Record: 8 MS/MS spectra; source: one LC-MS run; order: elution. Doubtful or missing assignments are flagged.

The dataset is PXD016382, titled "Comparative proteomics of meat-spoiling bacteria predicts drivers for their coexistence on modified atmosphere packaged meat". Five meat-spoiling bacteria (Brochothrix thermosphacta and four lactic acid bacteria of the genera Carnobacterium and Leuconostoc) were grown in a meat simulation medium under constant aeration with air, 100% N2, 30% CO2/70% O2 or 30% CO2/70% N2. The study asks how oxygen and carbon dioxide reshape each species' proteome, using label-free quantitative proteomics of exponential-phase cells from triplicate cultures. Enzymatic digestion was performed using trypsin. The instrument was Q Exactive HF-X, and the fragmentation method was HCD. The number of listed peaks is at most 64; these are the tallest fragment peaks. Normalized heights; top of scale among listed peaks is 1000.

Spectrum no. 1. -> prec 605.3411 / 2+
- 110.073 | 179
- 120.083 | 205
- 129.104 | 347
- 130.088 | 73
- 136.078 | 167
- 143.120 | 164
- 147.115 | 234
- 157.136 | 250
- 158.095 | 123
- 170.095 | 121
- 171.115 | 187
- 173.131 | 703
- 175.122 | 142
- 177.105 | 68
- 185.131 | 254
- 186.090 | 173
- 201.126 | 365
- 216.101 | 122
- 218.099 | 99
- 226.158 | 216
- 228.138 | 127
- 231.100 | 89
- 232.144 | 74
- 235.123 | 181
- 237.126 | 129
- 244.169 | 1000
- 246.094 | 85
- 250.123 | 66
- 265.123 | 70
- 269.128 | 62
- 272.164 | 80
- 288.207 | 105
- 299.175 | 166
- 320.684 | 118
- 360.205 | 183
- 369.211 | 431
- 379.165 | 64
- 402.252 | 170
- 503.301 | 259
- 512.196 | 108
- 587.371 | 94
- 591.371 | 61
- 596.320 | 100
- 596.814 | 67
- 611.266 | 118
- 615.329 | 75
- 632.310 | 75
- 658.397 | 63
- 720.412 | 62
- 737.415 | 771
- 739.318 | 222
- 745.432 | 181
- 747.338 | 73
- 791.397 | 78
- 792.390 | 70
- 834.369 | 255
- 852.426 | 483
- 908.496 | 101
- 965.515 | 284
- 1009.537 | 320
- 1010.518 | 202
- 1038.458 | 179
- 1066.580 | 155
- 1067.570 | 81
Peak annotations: 136.078 is imm Y, 158.095 is y1-NH3, 173.131 is a2, 175.122 is y1, 201.126 is b2, 658.397 is y6, 745.432 is y7, 908.496 is y8, 1009.537 is y9
Possible sequences:
#1 TVTYSATITPR	80%
#2 NMEHVQIIPK picked at isotope +1	10%

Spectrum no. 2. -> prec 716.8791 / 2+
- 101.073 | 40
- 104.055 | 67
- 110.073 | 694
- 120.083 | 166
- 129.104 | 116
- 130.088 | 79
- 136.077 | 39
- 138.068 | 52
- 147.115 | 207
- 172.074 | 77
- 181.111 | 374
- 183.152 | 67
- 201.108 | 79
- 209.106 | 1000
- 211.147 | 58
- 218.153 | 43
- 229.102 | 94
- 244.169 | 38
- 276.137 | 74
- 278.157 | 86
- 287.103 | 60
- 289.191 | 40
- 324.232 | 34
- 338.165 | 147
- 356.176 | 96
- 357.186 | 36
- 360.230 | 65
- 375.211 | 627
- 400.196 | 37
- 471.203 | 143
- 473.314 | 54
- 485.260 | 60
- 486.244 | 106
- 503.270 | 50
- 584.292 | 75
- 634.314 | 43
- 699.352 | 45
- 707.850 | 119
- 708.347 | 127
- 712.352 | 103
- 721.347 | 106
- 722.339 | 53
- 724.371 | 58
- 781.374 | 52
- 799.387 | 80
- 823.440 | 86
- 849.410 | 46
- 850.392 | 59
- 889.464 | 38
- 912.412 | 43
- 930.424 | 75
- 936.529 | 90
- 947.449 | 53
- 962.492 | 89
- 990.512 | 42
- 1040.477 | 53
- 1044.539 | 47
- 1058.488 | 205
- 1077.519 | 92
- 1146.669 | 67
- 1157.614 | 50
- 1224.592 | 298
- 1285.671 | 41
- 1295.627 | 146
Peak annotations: 129.104 is y1-H2O, 130.088 is y1-NH3, 136.077 is imm Y, 147.115 is y1, 172.074 is b2, 218.153 is y2, 287.103 is b3, 724.371 is y7, 823.440 is y8, 936.529 is y9, 1146.669 is y11
Possible sequences:
#1 NGDPIIVTAGNYAK	90%
Order not shown by the fragments: N1-G2, P4-I5, T8-Y12
Further peaks fit a co-eluting peptide: HAFDLQSMQPMK, charge 2, m/z 716.85; its peaks: 209.106 is b2, 278.157 is y2, 356.176 is b3, 375.211 is y3, 471.203 is b4, 503.270 is y4, 584.292 is b5, 634.314 is y5, 712.352 is b6, 721.347 is y6, 799.387 is b7, 849.410 is y7, 930.424 is b8, 962.492 is y8, 1058.488 is b9, 1077.519 is y9, 1224.592 is y10, 1295.627 is y11

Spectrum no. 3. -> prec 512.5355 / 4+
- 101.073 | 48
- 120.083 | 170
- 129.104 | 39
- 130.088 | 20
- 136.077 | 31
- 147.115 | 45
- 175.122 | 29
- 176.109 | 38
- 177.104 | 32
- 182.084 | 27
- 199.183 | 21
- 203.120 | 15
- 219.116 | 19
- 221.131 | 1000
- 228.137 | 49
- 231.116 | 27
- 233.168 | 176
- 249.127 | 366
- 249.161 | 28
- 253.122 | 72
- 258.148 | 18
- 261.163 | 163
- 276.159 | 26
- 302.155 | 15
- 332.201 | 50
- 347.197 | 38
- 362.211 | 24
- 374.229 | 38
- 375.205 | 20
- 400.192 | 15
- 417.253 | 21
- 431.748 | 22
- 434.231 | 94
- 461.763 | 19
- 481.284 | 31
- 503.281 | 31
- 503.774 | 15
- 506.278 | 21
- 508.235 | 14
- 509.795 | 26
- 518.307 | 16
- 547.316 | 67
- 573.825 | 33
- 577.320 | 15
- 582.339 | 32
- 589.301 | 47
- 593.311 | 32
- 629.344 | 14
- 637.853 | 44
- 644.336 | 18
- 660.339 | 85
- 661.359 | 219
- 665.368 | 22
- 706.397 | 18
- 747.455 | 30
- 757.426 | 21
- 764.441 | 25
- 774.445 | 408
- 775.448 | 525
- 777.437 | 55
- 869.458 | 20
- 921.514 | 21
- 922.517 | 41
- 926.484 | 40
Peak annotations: 101.073 is imm Q, 175.122 is y1, 375.205 is b7++, 417.253 is y3, 431.748 is b8++, 481.284 is b9++, 509.795 is b10++, 573.825 is b11++, 589.301 is y5, 629.344 is b12-NH3++, 637.853 is b12++, 660.339 is y6
Possible sequences:
#1 KPDLSAHLVGQQIAGDLER	90%
Order not shown by the fragments: K1-H7, G15-D16, L17-E18
Further peaks fit a co-eluting peptide: TFLNLSAEK, charge 2, m/z 511.79; its peaks: 147.115 is y1, 249.127 is b2, 276.159 is y2, 347.197 is y3, 362.211 is b3, 434.231 is y4, 547.316 is y5, 661.359 is y6, 774.445 is y7, 921.514 is y8

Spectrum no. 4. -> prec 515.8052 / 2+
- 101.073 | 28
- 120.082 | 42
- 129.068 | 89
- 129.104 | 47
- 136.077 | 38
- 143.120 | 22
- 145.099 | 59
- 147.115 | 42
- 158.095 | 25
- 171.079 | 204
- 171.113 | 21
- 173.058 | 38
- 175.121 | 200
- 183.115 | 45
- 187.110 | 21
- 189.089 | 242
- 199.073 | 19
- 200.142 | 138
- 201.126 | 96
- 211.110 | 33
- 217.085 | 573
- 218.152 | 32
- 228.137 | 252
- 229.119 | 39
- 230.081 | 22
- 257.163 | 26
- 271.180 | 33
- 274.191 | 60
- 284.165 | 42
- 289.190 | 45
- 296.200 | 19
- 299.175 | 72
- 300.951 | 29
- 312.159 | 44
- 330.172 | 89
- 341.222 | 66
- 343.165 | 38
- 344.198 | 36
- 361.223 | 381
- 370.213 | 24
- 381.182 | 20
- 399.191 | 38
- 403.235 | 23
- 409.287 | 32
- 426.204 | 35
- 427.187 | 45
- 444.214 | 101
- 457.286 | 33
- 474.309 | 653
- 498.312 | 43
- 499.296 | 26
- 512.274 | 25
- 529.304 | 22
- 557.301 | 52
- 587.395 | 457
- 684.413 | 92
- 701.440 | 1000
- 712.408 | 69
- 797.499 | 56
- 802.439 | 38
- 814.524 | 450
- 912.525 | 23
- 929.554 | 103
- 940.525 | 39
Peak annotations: 158.095 is y1-NH3, 175.121 is y1, 183.115 is internal LS-H2O, 187.110 is internal SV, 189.089 is a2, 199.073 is b2-H2O, 200.142 is internal IN-CO, 201.126 is internal LS, 217.085 is b2, 228.137 is internal IN, 229.119 is internal DI, 257.163 is y2-NH3, 274.191 is y2, 312.159 is b3-H2O, 330.172 is b3, 341.222 is internal INL, 343.165 is internal DIN, 344.198 is y3-NH3, 361.223 is y3, 426.204 is b4-H2O, 427.187 is b4-NH3, 444.214 is b4, 457.286 is y4-NH3, 474.309 is y4, 529.304 is a5, 557.301 is b5, 587.395 is y5, 684.413 is y6-NH3, 701.440 is y6, 797.499 is y7-NH3, 814.524 is y7, 912.525 is y8-NH3, 929.554 is y8
Possible sequences:
#1 TDINLLSVR	99%
Order not shown by the fragments: none

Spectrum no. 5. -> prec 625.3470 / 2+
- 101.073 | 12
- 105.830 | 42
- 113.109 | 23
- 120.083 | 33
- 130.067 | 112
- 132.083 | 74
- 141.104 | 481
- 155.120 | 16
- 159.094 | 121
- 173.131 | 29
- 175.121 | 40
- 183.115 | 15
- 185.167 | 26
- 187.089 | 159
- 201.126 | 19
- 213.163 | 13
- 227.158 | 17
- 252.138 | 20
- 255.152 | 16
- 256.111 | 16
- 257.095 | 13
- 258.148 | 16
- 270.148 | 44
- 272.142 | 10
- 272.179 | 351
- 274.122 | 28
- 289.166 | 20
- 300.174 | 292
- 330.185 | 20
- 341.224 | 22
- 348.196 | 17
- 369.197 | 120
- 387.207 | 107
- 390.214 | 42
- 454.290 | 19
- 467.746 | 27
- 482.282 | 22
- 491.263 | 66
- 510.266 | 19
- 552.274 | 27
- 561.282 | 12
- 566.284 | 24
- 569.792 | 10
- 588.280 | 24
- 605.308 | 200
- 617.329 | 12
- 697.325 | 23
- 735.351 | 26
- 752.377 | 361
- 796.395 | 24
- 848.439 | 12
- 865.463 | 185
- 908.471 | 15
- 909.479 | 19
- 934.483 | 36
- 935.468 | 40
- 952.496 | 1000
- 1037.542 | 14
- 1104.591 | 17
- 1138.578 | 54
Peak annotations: 101.073 is imm Q, 175.121 is y1, 185.167 is a2, 213.163 is b2, 341.224 is b3, 566.284 is y4, 697.325 is y5, 796.395 is y6, 909.479 is y7, 1037.542 is y8
Possible sequences:
#1 LVQLVMPYMR	90%
Order not shown by the fragments: L1-V2, P7-M9
Further peaks fit a co-eluting peptide: LWSLFNTTNR, charge 2, m/z 626.34; its peaks: 289.166 is y2, 300.174 is b2, 387.207 is b3, 390.214 is y3, 491.263 is y4, 605.308 is y5, 752.377 is y6, 865.463 is y7, 952.496 is y8, 1138.578 is y9

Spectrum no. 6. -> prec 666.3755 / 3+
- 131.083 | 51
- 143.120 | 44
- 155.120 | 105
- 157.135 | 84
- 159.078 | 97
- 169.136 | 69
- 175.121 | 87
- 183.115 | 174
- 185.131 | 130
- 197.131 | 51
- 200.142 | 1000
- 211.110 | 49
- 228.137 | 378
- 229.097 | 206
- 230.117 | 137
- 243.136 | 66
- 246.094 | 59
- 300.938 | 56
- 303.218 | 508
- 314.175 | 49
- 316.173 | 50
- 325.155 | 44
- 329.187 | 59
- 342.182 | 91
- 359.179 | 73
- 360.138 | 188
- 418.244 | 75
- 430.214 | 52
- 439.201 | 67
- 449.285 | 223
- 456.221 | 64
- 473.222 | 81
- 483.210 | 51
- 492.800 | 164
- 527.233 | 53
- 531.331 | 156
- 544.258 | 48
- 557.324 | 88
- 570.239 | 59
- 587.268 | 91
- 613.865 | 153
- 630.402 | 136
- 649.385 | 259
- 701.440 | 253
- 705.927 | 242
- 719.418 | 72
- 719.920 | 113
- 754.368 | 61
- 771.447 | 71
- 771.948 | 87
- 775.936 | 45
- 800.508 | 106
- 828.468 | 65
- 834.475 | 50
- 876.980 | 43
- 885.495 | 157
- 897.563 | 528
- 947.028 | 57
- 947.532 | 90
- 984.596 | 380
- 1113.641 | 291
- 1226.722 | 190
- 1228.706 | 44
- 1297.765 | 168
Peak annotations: 157.135 is internal LA-CO, 169.136 is internal PV-CO, 175.121 is y1, 185.131 is internal LA, 197.131 is internal PV, 200.142 is a2, 211.110 is b2-NH3, 228.137 is b2, 229.097 is internal NN, 243.136 is internal LE, 246.094 is internal NM, 303.218 is y2, 314.175 is internal ALE, 316.173 is internal MLA, 325.155 is b3-NH3, 342.182 is b3, 359.179 is internal NML, 360.138 is internal NNM, 418.244 is y3, 430.214 is internal NMLA, 439.201 is b4-NH3, 449.285 is y8++, 456.221 is b4, 473.222 is internal LNNM, 492.800 is y9++, 531.331 is y4, 557.324 is y10++, 570.239 is b5-NH3, 587.268 is b5, 613.865 is y11++, 630.402 is y5, 649.385 is y12++, 701.440 is y6, 705.927 is y13++, 754.368 is b7-NH3, 771.447 is y14++, 771.948 is y14++ iso1, 800.508 is y7, 828.468 is y15++, 876.980 is y16-NH3++, 885.495 is y16++, 897.563 is y8, 984.596 is y9, 1113.641 is y10, 1226.722 is y11, 1297.765 is y12
Possible sequences:
#1 NLNNMLALESPVAVIDKR	99%
Order not shown by the fragments: N1-L2

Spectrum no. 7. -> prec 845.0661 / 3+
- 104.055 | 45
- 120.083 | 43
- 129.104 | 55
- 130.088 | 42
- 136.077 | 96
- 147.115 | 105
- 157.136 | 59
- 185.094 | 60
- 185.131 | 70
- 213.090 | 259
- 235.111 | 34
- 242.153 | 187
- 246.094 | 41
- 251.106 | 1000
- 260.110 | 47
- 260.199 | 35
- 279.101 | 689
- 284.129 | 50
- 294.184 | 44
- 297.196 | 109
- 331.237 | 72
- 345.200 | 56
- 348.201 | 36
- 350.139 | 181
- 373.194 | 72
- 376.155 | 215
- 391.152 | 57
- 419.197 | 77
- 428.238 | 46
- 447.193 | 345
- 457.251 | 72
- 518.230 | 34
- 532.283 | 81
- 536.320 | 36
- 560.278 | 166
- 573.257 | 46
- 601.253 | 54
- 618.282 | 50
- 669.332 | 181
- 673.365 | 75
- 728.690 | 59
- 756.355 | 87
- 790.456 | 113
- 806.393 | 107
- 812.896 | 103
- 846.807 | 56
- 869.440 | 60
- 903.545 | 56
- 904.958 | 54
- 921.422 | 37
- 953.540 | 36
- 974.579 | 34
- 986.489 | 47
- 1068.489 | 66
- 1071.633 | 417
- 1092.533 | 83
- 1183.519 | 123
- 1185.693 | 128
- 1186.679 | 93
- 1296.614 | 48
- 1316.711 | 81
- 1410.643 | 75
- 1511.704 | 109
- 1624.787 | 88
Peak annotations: 120.083 is imm F, 129.104 is y1-H2O, 130.088 is y1-NH3, 136.077 is imm Y, 147.115 is y1, 185.094 is internal PD-CO, 213.090 is internal PD, 235.111 is internal YA, 251.106 is a2, 279.101 is b2, 284.129 is internal APD, 294.184 is y2, 350.139 is b3, 376.155 is internal PDY, 419.197 is a4, 447.193 is b4, 457.251 is y3, 560.278 is internal PDYAI, 669.332 is y5, 673.365 is internal PDYAIL, 728.690 is y18+++, 756.355 is y12++, 806.393 is y6, 812.896 is y13++, 869.440 is y14++, 904.958 is y15++, 921.422 is y7, 986.489 is y16++, 1068.489 is y8, 1092.533 is y18++, 1183.519 is y9, 1296.614 is y10, 1410.643 is y11, 1511.704 is y12, 1624.787 is y13
Possible sequences:
#1 DYAPDYAILTNIDFDHPDYFK	99%
Order not shown by the fragments: D1-Y2, P17-D18
Further peaks fit a co-eluting peptide: IAGMMNPALSSWVALK, charge 2, m/z 844.96; its peaks: 185.131 is b2, 242.153 is b3, 260.199 is y2, 331.237 is y3, 373.194 is b4, 618.282 is b6, 790.456 is y7, 903.545 is y8, 974.579 is y9, 1071.633 is y10, 1316.711 is y12

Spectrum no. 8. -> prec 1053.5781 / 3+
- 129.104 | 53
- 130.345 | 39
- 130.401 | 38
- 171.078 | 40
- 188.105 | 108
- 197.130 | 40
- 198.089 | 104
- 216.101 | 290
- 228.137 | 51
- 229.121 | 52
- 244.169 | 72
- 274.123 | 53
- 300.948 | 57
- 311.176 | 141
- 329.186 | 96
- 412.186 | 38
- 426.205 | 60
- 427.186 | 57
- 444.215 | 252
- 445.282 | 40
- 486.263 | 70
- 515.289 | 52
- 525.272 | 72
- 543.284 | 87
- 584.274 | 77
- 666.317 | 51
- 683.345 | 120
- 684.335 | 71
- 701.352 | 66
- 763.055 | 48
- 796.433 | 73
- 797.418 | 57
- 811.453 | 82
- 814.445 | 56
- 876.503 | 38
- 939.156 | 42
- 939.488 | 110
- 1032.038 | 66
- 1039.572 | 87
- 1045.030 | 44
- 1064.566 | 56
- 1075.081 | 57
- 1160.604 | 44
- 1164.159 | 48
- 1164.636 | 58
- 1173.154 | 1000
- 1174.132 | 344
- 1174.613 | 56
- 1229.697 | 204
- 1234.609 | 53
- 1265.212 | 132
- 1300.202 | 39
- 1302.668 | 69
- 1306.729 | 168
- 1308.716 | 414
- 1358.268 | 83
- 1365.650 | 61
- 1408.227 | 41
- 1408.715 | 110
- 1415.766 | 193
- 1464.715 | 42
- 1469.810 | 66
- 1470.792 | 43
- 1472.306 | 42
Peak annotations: 129.104 is y1-H2O, 188.105 is a2, 197.130 is internal PV, 198.089 is b2-H2O, 216.101 is b2, 228.137 is internal AGV, 229.121 is internal ID, 311.176 is b3-H2O, 329.186 is b3, 426.205 is b4-H2O, 427.186 is b4-NH3, 444.215 is b4, 445.282 is y5, 515.289 is a5, 525.272 is b5-H2O, 543.284 is b5, 683.345 is b7-H2O, 684.335 is b7-NH3, 701.352 is b7, 796.433 is b8-H2O, 797.418 is b8-NH3, 811.453 is y9, 814.445 is b8, 1075.081 is y21++, 1164.159 is y23-H2O++, 1164.636 is y23-NH3++, 1173.154 is y23++, 1229.697 is y24++, 1265.212 is y25++, 1300.202 is y26-NH3++, 1306.729 is y14, 1308.716 is y26++, 1358.268 is y27++, 1415.766 is y28++, 1469.810 is y15, 1472.306 is y29++
Possible sequences:
#1 NTIDVSAIPVLQSLTHYPVIADASHAAGVAK	90%
Order not shown by the fragments: N1-T2, P9-V10, L11-H16, P18-D22, A23-A26, A27-K31